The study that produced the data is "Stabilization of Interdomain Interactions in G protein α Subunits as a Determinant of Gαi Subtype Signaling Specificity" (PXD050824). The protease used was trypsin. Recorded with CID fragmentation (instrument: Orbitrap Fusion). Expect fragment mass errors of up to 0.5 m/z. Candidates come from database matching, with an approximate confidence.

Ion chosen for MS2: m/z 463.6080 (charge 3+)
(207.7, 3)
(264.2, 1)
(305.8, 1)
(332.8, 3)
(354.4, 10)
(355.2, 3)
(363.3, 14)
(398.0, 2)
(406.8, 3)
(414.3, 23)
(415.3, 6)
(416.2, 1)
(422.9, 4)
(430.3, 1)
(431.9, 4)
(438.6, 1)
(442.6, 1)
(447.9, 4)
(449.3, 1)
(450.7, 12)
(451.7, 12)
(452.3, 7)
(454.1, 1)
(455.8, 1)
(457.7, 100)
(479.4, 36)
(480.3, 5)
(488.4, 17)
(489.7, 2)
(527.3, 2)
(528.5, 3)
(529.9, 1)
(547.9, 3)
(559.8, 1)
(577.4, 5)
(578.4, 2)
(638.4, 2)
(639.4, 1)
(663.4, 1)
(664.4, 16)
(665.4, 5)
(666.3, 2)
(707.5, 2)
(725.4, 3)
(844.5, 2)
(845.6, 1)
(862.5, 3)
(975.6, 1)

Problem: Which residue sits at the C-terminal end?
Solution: R, arginine.

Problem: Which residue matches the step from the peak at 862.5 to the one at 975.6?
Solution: The distance between the peaks is 113.1, which fits the residue mass of leucine or isoleucine (L/I), 113.1.

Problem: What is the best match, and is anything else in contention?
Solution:
  [+229.1629]-TVFSPTLPAAR 0.99

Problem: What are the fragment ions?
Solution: y4++ 207.7, y7-H2O++ 354.4, y7++ 363.3, y8++ 406.8, y4 414.3, y4 M+1 415.3, b6-H2O++ 422.9, b6++ 431.9, parent-H2O+++ 457.7, b7-H2O++ 479.4, b7++ 488.4, y5 527.3, b3 577.4, b3 M+1 578.4, b4 664.4, b4 M+1 665.4, y7 725.4, b6 862.5, b7 975.6

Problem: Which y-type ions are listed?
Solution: y4, y5, y7 and y8.

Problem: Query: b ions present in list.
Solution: b3, b4, b6 and b7.